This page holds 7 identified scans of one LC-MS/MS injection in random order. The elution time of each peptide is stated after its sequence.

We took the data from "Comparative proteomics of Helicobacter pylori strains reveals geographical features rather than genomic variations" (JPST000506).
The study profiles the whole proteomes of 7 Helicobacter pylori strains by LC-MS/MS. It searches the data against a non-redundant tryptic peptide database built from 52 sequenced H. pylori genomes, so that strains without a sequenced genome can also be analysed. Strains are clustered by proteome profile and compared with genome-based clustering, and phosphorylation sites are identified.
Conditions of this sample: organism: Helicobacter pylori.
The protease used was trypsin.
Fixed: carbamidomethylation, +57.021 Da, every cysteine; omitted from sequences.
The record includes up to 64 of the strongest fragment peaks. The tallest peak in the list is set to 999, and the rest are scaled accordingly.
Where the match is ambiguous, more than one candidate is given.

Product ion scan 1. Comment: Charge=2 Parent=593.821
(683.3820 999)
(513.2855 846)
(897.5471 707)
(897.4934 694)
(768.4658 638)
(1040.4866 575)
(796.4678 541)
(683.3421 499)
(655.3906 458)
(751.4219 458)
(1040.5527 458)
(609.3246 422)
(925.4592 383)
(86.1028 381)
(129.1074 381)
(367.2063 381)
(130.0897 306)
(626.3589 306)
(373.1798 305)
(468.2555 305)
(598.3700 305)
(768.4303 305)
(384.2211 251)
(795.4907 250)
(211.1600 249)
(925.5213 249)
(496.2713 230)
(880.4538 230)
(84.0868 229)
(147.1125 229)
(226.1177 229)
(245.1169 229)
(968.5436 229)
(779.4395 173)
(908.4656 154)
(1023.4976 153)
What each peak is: y(1) +K at 147.1125, b(4) at 513.2855, b(5) +L at 626.3589, b(6) +G at 683.3820, b(7) +L at 796.4678, b(8) +E at 925.5213, b(9) +D at 1040.5527, y(2)-NH3 at 245.1169, b(3)-NH3 at 367.2063, b(5)-NH3 at 609.3246, b(7)-NH3 at 779.4395, b(8)-NH3 at 908.4656, b(9)-NH3 at 1023.4976, a(5) at 598.3700, a(6) at 655.3906
Interpretation: RVQELGLEDK
Match probability: 0.99
Elution time: 36.8 minutes

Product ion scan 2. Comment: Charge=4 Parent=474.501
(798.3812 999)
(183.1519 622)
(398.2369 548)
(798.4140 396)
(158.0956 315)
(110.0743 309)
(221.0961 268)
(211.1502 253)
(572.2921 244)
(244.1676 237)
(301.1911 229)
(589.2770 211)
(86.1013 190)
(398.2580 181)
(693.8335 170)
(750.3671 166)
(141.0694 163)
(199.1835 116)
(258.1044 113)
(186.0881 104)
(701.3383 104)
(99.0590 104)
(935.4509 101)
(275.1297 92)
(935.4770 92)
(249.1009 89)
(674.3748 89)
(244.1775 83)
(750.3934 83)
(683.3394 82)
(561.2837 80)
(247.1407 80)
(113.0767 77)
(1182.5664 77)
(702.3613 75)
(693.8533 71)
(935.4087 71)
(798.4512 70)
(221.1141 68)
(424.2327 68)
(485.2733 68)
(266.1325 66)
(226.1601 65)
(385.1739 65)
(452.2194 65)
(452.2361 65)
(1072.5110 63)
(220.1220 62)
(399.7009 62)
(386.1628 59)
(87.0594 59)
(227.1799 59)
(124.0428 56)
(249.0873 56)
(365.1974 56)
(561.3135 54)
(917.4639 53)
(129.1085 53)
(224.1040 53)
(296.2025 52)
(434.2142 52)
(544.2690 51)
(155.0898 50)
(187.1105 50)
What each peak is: y(2) +PK at 244.1676, y(3) +G at 301.1911, y(4) +P at 398.2369, y(5) +S at 485.2733, y(7) +ES at 701.3383, y(8) +P at 798.4140, y(8)(2+) at 399.7009, y(9) +H at 935.4509, y(10) +H at 1072.5110, y(13)(2+) +SVQ at 693.8335, y(14)(2+) +I at 750.3934, b(2) +NA at 186.0881, y(7)-H2O at 683.3394, y(9)-H2O at 917.4639, y(11)-H2O at 1182.5664
Interpretation: NAPIISVQHHPESSPGPK
Match probability: 0.99
Elution time: 38.6 minutes

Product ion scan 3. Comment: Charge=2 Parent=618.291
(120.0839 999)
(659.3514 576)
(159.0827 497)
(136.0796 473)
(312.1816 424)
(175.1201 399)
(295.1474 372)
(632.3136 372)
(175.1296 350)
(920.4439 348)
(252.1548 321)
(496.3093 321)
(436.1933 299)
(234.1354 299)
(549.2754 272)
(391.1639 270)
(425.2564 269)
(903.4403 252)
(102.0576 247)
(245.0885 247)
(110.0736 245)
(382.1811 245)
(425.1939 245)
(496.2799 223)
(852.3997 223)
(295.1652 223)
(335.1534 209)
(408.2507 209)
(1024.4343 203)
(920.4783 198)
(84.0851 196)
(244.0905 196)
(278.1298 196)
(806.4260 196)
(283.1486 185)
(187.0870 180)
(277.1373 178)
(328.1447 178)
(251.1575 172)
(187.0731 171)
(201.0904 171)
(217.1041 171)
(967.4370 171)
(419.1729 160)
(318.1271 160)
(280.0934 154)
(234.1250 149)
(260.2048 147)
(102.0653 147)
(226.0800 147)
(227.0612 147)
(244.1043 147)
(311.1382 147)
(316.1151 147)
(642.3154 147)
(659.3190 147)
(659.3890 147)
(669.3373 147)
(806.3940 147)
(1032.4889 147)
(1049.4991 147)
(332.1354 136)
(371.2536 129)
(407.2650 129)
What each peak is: y(1) +R at 175.1201, y(2) +H at 312.1816, y(3) +I at 425.2564, y(5) +YA at 659.3514, y(6) +F at 806.4260, y(7) +N at 920.4783, y(8) +E at 1049.4991, b(2) +DA at 187.0731, b(3) +E at 316.1151, y(2)-NH3 at 295.1474, y(7)-NH3 at 903.4403, y(8)-NH3 at 1032.4889, internal ENF at 391.1639, H immonium at 110.0736
Interpretation: DAENFYAIHR
Match probability: 0.99
Elution time: 94.5 minutes

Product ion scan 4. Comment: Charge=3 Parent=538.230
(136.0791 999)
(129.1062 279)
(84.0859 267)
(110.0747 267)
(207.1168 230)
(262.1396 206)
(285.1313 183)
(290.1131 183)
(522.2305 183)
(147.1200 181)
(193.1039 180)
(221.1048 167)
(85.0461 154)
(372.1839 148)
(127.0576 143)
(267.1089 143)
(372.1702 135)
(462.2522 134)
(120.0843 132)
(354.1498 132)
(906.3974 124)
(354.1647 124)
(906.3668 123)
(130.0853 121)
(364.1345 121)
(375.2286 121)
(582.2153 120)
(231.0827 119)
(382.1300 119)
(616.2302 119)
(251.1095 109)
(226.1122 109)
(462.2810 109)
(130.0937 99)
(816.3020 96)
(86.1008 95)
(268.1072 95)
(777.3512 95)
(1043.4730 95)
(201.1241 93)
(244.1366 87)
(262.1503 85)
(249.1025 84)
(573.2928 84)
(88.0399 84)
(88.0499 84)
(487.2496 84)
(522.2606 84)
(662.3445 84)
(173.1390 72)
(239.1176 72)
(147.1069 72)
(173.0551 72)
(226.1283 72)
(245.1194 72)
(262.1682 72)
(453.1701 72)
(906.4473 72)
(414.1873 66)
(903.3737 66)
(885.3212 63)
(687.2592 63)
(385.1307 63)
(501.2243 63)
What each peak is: y(2) +DK at 262.1396, y(3) +L at 375.2286, y(4) +S at 462.2522, y(6) +AE at 662.3445, y(7) +D at 777.3512, y(8) +E at 906.3974, y(9) +H at 1043.4730, y(9)(2+) at 522.2305, b(2) +DG at 173.0551, b(6)(2+) at 354.1498, y(1)-NH3 at 130.0853, y(5)-H2O at 573.2928, a(1) at 88.0399
Interpretation: DGYSFHEDAESLDK
Match probability: 0.99
Elution time: 108.0 minutes

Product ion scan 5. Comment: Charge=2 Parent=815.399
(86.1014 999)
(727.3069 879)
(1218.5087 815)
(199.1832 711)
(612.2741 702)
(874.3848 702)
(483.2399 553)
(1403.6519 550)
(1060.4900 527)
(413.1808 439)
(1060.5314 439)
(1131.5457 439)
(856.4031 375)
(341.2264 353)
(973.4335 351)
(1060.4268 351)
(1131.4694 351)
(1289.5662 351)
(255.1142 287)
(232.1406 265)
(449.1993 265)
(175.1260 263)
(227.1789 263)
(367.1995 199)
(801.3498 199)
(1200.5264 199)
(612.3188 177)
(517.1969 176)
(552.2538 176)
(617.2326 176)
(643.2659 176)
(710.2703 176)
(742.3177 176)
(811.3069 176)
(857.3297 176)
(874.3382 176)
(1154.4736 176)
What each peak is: y(2) +GR at 232.1406, y(4) +NH at 483.2399, y(5) +E at 612.2741, y(6) +D at 727.3069, y(7) +F at 874.3848, y(8) +V at 973.4335, y(9) +S at 1060.4900, y(12) +ASA at 1289.5662, y(13) +N at 1403.6519, b(2) +II at 227.1789, y(11)-H2O at 1200.5264, a(2) at 199.1832, internal SVFD at 449.1993
Interpretation: IINASASVFDENHGR
Match probability: 0.99
Elution time: 98.4 minutes

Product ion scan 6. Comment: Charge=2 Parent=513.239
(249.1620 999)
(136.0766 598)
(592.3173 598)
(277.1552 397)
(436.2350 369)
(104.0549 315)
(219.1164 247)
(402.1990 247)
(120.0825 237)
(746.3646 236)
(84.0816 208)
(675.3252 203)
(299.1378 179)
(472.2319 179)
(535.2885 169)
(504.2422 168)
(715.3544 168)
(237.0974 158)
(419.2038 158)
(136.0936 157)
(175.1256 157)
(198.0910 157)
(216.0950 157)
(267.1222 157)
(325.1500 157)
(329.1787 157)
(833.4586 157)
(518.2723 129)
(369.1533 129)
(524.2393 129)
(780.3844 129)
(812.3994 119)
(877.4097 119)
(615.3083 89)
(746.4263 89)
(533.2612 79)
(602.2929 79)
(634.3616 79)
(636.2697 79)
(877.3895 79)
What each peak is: y(3) +FNR at 436.2350, y(4) +V at 535.2885, y(5) +G at 592.3173, b(2) +QS at 216.0950, y(3)-NH3 at 419.2038, y(4)-NH3 at 518.2723, b(2)-H2O at 198.0910, prec-H2O(2+) at 504.2422, M immonium at 104.0549, F immonium at 120.0825
Interpretation: QSAM[+15.9949]GVFNR
Match probability: 0.95
Elution time: 25.4 minutes

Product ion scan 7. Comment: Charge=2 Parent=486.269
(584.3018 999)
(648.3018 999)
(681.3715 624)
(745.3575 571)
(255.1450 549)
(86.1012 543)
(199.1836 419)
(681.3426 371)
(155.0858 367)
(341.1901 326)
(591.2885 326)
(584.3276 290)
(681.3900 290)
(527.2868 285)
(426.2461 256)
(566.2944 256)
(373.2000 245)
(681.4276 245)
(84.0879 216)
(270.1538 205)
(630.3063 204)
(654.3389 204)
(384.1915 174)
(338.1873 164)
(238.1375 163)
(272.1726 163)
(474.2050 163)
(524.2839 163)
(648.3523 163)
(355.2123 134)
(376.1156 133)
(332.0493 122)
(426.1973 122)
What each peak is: y(2) +PR at 272.1726, y(5) +TAM[+15.9949] at 591.2885, y(6) +G at 648.3018, y(7) +P at 745.3575, y(2)-NH3 at 255.1450, y(4)-CH4SO at 426.2461, y(6)-H2O at 630.3063, y(7)-CH4SO at 681.3715, a(2) at 199.1836, internal PGTAM[+15.9949] at 474.2050
Interpretation: LLPGTAM[+15.9949]PR
Match probability: 0.99
Elution time: 27.4 minutes